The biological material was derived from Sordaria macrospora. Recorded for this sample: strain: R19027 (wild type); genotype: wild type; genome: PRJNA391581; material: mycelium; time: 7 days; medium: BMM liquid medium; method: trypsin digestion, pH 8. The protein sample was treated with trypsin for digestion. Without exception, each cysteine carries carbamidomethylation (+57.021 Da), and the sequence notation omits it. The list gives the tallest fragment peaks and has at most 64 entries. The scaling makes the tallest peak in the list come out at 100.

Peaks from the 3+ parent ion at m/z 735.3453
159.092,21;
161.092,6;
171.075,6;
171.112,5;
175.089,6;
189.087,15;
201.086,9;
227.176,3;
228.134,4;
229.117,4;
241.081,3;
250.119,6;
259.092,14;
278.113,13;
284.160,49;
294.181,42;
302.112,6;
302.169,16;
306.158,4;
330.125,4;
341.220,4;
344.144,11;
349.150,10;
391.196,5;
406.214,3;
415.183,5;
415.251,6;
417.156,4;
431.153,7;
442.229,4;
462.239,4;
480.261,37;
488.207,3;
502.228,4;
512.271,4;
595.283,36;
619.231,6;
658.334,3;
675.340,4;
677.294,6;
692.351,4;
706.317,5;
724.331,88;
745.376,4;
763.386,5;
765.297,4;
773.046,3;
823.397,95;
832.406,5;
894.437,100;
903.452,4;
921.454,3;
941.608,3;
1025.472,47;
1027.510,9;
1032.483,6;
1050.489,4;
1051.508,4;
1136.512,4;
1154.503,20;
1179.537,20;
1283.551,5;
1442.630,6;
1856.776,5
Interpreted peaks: 159.092 W immonium; 161.092 a2; 171.075 b2-H2O; 171.112 int AV; 189.087 b2; 201.086 int AE; 228.134 int IN; 229.117 int VE; 241.081 int EE-H2O; 250.119 int NY-CO; 259.092 int EE; 278.113 int NY; 284.160 b3-H2O; 294.181 y2; 302.112 int DW; 302.169 b3; 330.125 int AEE; 344.144 int VED; 349.150 int NYA; 391.196 int INY; 415.183 int AVED; 415.251 b4; 417.156 int SAEE; 431.153 int EDW; 480.261 y3; 512.271 b5-NH3; 595.283 y4; 675.340 b6-NH3; 692.351 b6; 706.317 y5-H2O; 724.331 y5; 745.376 b7-H2O; 763.386 b7; 823.397 y6; 832.406 b8-H2O; 894.437 y7; 903.452 b9-H2O; 921.454 b9; 1025.472 y8; 1032.483 b10-H2O; 1050.489 b10; 1136.512 y9-H2O; 1154.503 y9; 1179.537 b11; 1283.551 y10
Peptide matches:
* STIINYASAEEMAVEDWFK | 0.99
Chemical formula: C99H146N22O33S; Share of listed intensity explained: 90%; Backbone bonds with an ion: 14 of 18; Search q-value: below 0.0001; Source protein: aldehyde dehydrogenase (NAD(+)) (SMACR_01396, A0A8S8ZVP3); Residues: 491-509; Neutral mass: 2203.014 Da